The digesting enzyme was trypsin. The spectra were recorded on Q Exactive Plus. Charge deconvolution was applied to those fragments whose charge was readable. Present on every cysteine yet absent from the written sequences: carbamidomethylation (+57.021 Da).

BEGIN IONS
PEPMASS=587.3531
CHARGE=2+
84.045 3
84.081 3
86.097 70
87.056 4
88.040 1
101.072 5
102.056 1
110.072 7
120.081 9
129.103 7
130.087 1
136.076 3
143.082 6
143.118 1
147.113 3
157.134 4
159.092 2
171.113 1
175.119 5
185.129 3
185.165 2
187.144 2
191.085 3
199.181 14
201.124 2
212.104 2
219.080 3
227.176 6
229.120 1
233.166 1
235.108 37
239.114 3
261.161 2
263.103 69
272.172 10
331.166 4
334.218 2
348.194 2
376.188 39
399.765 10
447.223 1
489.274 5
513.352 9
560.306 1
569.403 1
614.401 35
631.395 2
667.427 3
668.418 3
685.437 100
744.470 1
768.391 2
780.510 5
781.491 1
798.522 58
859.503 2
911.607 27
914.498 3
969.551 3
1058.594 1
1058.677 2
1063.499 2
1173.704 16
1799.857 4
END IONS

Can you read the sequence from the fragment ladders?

The 2+ precursor at m/z 587.3531 corresponds to a neutral mass of 1172.692 Da.

y fragments, read from the C-terminus, starting with one water and one proton (19.018):
y1 175.119: +156.101 = R
y2 272.172: +97.053 = P
y4 513.352: +241.180 = tentatively K + L/I, order unknown
y5 614.401: +101.049 = T
y6 685.437: +71.036 = A
y7 798.522: +113.085 = L/I
y8 911.607: +113.085 = L/I
y9 1058.677: +147.070 = F
Last y ion to MH+: 115.02 = D

b-ion series, N-terminus onward, starting at 1.007 (a proton):
b2 263.103: +262.096 = tentatively D + F, or M + M, order unknown
b3 376.188: +113.085 = L/I
b4 489.274: +113.086 = L/I
b5 560.306: +71.032 = A

Partial sequence: DFLLAT[241.180]PR. Read L as L or I.

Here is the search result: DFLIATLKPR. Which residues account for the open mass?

LK weighs 241.179, for the gap of 241.180.
Total: 1172.692 Da calculated, 1172.692 Da from the precursor.

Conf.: almost certain, 99%
Fragment matches:
685.437 → y6
86.097 → imm L/I
263.103 → b2
798.522 → y7
376.188 → b3
235.108 → a2
614.401 → y5
911.607 → y8
1173.704 → precursor
199.181 → LI-CO internal
399.765 → y7^2
272.172 → y2
513.352 → y4
120.081 → imm F
227.176 → LI internal
489.274 → b4
175.119 → y1
780.510 → y7-H2O
157.134 → IA-CO internal
84.081 → imm K-NH3
185.129 → IA internal
667.427 → y6-H2O
1058.677 → y9
348.194 → a3
261.161 → FL internal
334.218 → y6-H2O^2
560.306 → b5
88.040 → a1
233.166 → FL-CO internal
781.491 → y7-NH3